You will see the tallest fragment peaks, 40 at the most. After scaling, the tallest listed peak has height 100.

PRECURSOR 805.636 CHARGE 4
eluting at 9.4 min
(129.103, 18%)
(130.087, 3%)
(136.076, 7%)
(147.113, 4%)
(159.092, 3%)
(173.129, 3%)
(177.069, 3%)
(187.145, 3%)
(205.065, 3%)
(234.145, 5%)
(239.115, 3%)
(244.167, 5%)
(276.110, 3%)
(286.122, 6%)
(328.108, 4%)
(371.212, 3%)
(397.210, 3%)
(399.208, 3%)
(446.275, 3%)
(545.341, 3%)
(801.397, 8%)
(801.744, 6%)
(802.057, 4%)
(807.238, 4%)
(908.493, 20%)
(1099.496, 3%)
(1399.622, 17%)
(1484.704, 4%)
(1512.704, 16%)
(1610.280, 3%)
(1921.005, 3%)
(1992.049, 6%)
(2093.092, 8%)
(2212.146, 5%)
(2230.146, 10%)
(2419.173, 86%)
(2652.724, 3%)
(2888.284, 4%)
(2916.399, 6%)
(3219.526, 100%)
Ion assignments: y4 = 446.275; y5 +V = 545.341; y27 = 2916.399; b2 +TC = 205.065; b3-H2O = 286.122; a2 = 177.069; p = 3219.526
Assignment: TCVADESHAGCEKSLHTLFGDELCKVASLR (tentative, 60%)
Observed mass: 3218.515 Da

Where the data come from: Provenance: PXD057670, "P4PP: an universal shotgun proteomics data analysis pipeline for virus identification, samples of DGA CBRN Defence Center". Proteins were cut into peptides with trypsin. Spectra from Q Exactive.